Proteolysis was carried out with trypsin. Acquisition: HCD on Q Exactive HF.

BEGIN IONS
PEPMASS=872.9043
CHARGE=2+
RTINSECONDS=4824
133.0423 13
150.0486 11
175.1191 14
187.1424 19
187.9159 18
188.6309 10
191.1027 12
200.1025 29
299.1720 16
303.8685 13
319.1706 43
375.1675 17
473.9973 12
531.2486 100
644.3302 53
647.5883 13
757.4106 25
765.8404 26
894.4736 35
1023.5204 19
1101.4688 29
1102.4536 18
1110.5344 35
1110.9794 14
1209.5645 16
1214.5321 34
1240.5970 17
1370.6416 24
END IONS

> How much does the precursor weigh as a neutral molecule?
It is 1743.794 Da, since (m/z − 1.00728) × 2 gives that value.

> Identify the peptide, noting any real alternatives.
TLC[+57.0215]MESEHILPDGSR (almost certain)

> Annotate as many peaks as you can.
| m/z | ion |
|---|---|
| 133.0423 | imm. C(cam) |
| 175.1191 | y(1)+ |
| 187.1424 | a(2)+ |
| 319.1706 | y(3)+ |
| 375.1675 | b(3)+ |
| 531.2486 | y(5)+ |
| 644.3302 | y(6)+ |
| 757.4106 | y(7)+ |
| 765.8404 | y(13)++ |
| 894.4736 | y(8)+ |
| 1023.5204 | y(9)+ |
| 1101.4688 | b(9)+ |
| 1110.5344 | y(10)+ |
| 1214.5321 | b(10)+ |
| 1370.6416 | y(12)+ |

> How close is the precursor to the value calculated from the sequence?
Using the theoretical m/z of 872.9033, one obtains an error of +1.2 ppm.